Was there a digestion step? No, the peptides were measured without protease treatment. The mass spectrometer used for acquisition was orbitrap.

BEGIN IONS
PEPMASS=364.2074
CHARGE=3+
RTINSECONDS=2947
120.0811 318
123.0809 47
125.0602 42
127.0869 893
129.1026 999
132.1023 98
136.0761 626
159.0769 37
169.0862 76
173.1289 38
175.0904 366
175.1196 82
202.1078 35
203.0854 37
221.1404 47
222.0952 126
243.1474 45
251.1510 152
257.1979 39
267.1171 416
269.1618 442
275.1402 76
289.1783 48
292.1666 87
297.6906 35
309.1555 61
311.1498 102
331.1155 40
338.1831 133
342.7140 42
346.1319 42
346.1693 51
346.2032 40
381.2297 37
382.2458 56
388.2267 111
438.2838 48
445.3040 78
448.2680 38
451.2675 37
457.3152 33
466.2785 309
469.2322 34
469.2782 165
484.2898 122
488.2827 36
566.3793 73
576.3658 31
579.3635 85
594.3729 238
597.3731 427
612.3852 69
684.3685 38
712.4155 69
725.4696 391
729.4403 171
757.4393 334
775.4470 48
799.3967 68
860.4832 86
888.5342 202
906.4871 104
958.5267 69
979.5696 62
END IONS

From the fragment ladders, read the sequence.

Converting the precursor at m/z 364.2074 (3+) to neutral mass gives 1089.600 Da.

For the y series, read from the C-terminus and start from water plus a proton (19.018):
y1 132.1023: +113.0845 = L/I
y2 269.1618: +137.0595 = H
y3 382.2458: +113.0840 = L/I
y4 469.2782: +87.0324 = S
y5 597.3731: +128.0949 = K
y6 725.4696: +128.0965 = K
y7 888.5342: +163.0646 = Y
MH+ - last y ion: 202.07 = tentatively A + M, or C + V, or D + S, order unknown

Together the steps give {202.07}YKKSLHL, with each open stretch written as its mass. I and L are not distinguished.

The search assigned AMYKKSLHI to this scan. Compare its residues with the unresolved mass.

- AM: calculated 202.078, observed 202.07
Peptide mass: 1089.600 Da (calculated).

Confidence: very high
Marked peaks: 136.0761 immonium Y | 269.1618 y2 | 597.3731 y5 | 725.4696 y6 | 175.0904 a2 | 466.2785 internal KSLH | 888.5342 y7 | 469.2782 y4 | 251.1510 y2-18 | 338.1831 internal SLH | 132.1023 y1 | 579.3635 y5-18 | 382.2458 y3 | 203.0854 b2 | 451.2675 y4-18 | 457.3152 internal KKSL